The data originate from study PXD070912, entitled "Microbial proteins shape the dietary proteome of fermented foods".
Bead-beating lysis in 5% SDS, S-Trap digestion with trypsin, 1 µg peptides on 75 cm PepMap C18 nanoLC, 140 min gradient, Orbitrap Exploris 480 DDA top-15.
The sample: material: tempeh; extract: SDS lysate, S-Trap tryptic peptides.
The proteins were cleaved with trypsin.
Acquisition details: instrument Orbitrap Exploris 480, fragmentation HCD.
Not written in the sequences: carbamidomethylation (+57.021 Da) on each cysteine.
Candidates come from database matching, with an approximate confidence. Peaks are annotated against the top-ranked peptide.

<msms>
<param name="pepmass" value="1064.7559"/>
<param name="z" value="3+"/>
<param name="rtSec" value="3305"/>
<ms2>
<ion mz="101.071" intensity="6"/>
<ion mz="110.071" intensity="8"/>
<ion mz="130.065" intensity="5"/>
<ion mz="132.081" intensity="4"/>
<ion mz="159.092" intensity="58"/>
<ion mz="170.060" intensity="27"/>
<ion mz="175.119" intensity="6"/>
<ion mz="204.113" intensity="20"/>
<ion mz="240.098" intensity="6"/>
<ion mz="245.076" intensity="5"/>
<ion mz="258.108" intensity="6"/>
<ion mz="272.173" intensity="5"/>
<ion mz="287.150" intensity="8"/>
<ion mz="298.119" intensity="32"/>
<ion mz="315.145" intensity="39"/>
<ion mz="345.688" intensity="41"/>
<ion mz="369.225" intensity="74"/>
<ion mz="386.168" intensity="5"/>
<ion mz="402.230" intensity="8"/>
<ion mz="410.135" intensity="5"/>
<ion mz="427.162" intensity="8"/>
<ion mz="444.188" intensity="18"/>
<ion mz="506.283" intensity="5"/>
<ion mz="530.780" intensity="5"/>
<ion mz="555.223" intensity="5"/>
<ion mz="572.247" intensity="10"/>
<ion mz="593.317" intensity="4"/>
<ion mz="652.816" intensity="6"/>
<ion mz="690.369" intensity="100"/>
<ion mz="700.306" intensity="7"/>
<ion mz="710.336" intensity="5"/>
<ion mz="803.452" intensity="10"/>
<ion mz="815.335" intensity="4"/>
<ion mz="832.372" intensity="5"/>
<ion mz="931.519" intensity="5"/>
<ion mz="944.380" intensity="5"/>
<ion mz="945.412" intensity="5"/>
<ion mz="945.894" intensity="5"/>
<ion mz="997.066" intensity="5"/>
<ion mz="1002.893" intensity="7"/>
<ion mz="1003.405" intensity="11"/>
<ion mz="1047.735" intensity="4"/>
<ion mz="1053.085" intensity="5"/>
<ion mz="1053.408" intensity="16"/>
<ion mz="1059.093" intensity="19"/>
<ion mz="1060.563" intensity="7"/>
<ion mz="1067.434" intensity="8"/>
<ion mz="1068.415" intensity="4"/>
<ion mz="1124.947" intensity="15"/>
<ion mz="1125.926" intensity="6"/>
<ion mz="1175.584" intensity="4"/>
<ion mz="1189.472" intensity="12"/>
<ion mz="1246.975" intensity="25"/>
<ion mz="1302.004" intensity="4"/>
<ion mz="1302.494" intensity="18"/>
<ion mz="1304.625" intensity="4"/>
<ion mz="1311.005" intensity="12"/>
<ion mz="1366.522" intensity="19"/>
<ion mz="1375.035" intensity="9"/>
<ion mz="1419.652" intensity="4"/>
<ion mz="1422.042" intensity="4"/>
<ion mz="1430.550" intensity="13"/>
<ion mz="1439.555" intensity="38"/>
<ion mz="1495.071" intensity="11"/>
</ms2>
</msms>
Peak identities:
- 175.119: y1
- 272.173: y2
- 369.225: y3
- 506.283: y4
- 593.317: y5
- 690.369: y6
- 345.688: y6^2+
- 803.452: y7
- 402.230: y7^2+
- 931.519: y8
- 1060.563: y9
- 530.780: y9^2+
- 1175.584: y10
- 1304.625: y11
- 652.816: y11^2+
- 1419.652: y12
- 710.336: y12^2+
- 832.372: y14^2+
- 1067.434: y18^2+
- 1124.947: y19^2+
- 1189.472: y20^2+
- 1246.975: y21^2+
- 1311.005: y22^2+
- 1375.035: y23^2+
- 1439.555: y24^2+
- 315.145: b2
- 444.188: b3
- 572.247: b4
- 700.306: b5
- 815.335: b6
- 944.380: b7
- 945.894: y16-NH3^2+
- 1302.004: y22-H2O^2+
- 1302.494: y22-NH3^2+
- 1366.522: y23-NH3^2+
- 1430.550: y24-H2O^2+
- 1495.071: y25-NH3^2+
- 298.119: b2-NH3
- 427.162: b3-NH3
- 555.223: b4-NH3
- 287.150: a2
- 240.098: int QE-H2O
- 245.076: int DE
- 258.108: int QE
- 386.168: int QEQ
- 101.071: imm. Q
- 110.071: imm. H
- 159.092: imm. W
Peptide call: WQEQQDEDED(-18.01)EDEDDEDEQIPSHPPR (prob. 25%); or WQEQQDEDEDED(-18.01)EDDEDEQIPSHPPR (prob. 25%); or WQEQQDEDEDE(-18.01)DEDDEDEQIPSHPPR (prob. 20%); or WQEQQDEDEDEDED(-18.01)DEDEQIPSHPPR (prob. 5%)